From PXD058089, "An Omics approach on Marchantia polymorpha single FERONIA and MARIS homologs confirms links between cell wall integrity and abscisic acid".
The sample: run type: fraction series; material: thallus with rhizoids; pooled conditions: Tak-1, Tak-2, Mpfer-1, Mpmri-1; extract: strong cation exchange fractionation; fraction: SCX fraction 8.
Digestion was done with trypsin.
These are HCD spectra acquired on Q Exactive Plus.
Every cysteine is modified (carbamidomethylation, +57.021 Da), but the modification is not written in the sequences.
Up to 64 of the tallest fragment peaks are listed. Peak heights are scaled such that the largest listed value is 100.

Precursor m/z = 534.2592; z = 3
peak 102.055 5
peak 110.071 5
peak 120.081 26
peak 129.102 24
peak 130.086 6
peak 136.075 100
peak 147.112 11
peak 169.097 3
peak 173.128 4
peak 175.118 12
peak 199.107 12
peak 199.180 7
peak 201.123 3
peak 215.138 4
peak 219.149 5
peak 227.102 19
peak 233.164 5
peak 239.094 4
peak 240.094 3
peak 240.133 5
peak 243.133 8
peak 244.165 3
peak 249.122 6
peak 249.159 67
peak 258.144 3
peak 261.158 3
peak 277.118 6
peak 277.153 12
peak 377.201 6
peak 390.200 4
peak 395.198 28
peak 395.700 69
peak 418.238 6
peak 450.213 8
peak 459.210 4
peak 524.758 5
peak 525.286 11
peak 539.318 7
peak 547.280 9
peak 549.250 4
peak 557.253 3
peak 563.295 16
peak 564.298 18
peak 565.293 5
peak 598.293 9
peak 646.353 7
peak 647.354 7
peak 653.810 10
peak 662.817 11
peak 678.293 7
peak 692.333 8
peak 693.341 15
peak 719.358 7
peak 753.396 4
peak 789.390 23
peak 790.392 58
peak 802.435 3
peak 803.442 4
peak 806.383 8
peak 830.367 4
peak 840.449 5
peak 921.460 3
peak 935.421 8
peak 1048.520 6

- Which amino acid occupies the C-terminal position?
  K = lysine.

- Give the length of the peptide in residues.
  A total of 13 residues.

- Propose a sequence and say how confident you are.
  1) YLEFIEKEGDTEK, probability 0.90

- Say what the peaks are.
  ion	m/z
imm. Y	136.08
a2	249.16
imm. F	120.08
y1-H2O	129.10
b2	277.15
y11++	662.82
y1	147.11
y11-H2O++	653.81
y10++	598.29
y8	935.42
y7	806.38
y6	678.29
y12++	719.36
y1-NH3	130.09
y9	1048.52
y3	377.20
y9++	524.76
imm. E	102.06
y5	549.25
LEF internal	390.20
y8-H2O++	459.21
y2-H2O	258.14